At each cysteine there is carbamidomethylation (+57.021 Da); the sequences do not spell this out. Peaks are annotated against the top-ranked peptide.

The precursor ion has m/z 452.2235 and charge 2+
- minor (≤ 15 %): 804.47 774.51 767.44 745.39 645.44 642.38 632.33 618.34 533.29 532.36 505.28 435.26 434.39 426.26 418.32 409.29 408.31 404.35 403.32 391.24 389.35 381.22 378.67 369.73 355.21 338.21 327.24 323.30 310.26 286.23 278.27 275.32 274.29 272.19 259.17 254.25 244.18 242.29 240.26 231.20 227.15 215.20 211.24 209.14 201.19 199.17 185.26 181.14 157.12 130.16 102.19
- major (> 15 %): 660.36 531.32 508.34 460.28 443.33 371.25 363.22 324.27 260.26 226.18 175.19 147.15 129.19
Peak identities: 147.15 y1 +K | 260.26 y2 +L | 389.35 y3 +E | 460.28 y4 +A | 531.32 y5 +A | 660.36 y6 +E | 774.51 y7 +N | 244.18 b2 +EN | 129.19 y1-18 | 242.29 y2-18 | 371.25 y3-18 | 642.38 y6-18 | 226.18 b2-18 | 355.21 b3-18 | 426.26 b4-18 | 102.19 a1 | 443.33 precursor-18^2+ | 532.36 y5 iso1
Candidates:
1. ENEAAELK, near certain
Modified residues: none; Precursor neutral mass: 902.432 Da

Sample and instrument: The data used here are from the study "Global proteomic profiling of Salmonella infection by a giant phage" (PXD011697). Protease: trypsin. The mass spectrometer used for acquisition was Orbitrap Fusion Lumos. The fragment scans are low resolution (about ±0.5 m/z).